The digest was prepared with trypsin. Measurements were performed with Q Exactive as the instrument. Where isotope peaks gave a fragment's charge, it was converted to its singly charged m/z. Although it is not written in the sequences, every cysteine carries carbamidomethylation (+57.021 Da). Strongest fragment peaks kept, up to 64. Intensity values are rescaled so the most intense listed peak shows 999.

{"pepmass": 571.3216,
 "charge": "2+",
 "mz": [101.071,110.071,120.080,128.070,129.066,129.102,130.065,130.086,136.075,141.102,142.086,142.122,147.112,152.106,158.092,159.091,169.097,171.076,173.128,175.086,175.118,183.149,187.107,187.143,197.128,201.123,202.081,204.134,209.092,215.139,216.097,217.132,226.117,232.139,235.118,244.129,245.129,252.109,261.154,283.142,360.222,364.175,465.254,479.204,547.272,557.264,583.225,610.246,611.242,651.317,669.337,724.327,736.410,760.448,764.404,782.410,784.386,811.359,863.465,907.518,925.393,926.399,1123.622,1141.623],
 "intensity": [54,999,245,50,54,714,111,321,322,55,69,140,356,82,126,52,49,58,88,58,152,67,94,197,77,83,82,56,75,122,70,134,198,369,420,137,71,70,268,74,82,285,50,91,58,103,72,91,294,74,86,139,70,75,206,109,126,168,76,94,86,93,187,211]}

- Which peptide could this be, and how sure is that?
  - HPFSSLVINK [0.85]
- HPFSSLIVNK [0.10]
The peaks leave doubt about the order of one residue pair.

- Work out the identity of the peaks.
  imm. H at 110.071 | imm. F at 120.080 | y1-H2O at 129.102 | y1-NH3 at 130.086 | y1 at 147.112 | b2 at 235.118 | y2-NH3 at 244.129 | y2 at 261.154 | b3-H2O at 364.175 | b6-H2O at 651.317 | b6 at 669.337 | y7 at 760.448 | b8-H2O at 863.465 | y8 at 907.518 | p at 1141.623